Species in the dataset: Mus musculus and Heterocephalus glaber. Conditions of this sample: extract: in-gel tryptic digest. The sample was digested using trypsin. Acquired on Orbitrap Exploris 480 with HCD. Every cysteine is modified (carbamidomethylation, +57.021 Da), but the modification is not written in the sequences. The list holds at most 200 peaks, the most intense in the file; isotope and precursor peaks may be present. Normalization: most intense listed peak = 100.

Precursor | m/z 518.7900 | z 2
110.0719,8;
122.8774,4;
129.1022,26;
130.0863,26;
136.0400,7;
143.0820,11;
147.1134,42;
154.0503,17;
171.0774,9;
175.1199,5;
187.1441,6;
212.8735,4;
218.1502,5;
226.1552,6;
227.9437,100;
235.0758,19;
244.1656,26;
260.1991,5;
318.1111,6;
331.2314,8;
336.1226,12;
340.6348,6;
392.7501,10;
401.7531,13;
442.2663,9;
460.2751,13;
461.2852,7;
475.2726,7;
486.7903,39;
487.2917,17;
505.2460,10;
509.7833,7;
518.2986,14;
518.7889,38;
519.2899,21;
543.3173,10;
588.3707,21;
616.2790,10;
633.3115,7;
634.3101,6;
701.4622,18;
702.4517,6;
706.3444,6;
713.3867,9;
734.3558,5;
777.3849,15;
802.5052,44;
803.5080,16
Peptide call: SM[Oxidation]TLKEAIK, probability 99%
Mods: oxidation on M2
Theoretical neutral mass: 1035.5634 Da
Precursor error: +1.9 ppm
Intensity explained: 62%
Bonds covered: 8 of 8
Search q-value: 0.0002
Residues whose order the peaks leave open: none
Peak identities: y1-H2O 129.1022, y1-NH3 130.0863, y1 147.1134, b2-CH4SO 171.0774, b2 235.0758, y2 260.1991, b3-H2O 318.1111, y3 331.2314, b3 336.1226, y7-H2O++ 392.7501, y7++ 401.7531, y4-H2O 442.2663, y4 460.2751, y8++ 475.2726, precursor-CH4SO++ 486.7903, precursor-CH4SO++ M+1 487.2917, precursor-H2O++ 509.7833, precursor++ 518.7889, precursor++ M+1 519.2899, y5 588.3707, y6 701.4622, b6 706.3444, b7-CH4SO 713.3867, b7 777.3849, y7 802.5052, y7 M+1 803.5080